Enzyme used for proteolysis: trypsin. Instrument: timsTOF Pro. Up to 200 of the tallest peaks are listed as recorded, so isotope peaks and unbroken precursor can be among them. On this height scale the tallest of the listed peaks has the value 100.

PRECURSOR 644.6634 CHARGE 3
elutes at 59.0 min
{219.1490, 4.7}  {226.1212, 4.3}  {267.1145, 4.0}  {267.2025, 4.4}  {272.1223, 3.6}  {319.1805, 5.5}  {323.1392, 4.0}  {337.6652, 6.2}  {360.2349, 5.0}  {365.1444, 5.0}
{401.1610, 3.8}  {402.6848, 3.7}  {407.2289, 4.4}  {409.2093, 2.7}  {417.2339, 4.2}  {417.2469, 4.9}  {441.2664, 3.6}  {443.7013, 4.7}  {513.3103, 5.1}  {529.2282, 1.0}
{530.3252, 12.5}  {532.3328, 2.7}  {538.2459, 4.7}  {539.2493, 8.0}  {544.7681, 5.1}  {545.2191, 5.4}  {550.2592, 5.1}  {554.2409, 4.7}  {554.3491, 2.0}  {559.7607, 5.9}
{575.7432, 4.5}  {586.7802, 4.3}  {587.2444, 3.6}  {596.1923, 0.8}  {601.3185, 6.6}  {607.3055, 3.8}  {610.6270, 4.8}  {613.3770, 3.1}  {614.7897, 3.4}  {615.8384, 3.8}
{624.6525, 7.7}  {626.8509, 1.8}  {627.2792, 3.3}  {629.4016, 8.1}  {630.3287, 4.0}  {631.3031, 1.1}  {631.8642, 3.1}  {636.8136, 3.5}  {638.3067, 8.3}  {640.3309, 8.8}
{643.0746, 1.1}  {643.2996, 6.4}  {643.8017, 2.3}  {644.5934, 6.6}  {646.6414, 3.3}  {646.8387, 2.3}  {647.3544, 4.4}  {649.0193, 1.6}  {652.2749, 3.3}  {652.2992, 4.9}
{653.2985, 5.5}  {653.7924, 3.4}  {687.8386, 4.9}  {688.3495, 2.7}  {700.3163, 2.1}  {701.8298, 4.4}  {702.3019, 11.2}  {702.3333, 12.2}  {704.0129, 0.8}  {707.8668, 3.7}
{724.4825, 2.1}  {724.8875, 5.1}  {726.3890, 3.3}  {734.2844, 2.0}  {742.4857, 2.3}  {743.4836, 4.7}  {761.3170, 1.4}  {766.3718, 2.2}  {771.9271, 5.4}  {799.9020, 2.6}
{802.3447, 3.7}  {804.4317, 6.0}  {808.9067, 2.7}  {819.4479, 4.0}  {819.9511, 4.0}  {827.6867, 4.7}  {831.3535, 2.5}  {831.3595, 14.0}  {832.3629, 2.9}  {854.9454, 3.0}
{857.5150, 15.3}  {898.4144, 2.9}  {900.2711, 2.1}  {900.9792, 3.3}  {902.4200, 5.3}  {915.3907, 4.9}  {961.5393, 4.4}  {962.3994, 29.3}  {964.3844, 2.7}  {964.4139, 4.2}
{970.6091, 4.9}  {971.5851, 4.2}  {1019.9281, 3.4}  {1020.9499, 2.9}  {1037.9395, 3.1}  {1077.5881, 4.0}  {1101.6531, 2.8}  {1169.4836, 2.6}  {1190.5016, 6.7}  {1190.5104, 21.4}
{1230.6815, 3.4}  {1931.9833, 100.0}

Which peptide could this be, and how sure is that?
* MYNRHEMLDIVIVNGK [very strong]

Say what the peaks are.
267.1145 a2 | 417.2469 y4 | 513.3103 y5-NH3 | 530.3252 y5 | 538.2459 b8²⁺ | 587.2444 b9-NH3²⁺ | 615.8384 y11²⁺ | 629.4016 y6 | 652.2992 b10²⁺ | 701.8298 b11²⁺ | 742.4857 y7 | 819.4479 y14²⁺ | 819.9511 y14²⁺ 13C | 831.3595 b6 | 832.3629 b6 13C | 857.5150 y8 | 900.9792 y15²⁺ | 962.3994 b7 | 970.6091 y9 | 1101.6531 y10 | 1190.5104 b9 | 1230.6815 y11 | 1931.9833 p

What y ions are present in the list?
y4, y5, y6, y7, y8, y9, y10, y11, y14 and y15.

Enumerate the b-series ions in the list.
b6, b7, b8, b9, b10 and b11.

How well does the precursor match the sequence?
The error is -3.8 ppm, given a calculated m/z of 644.6659.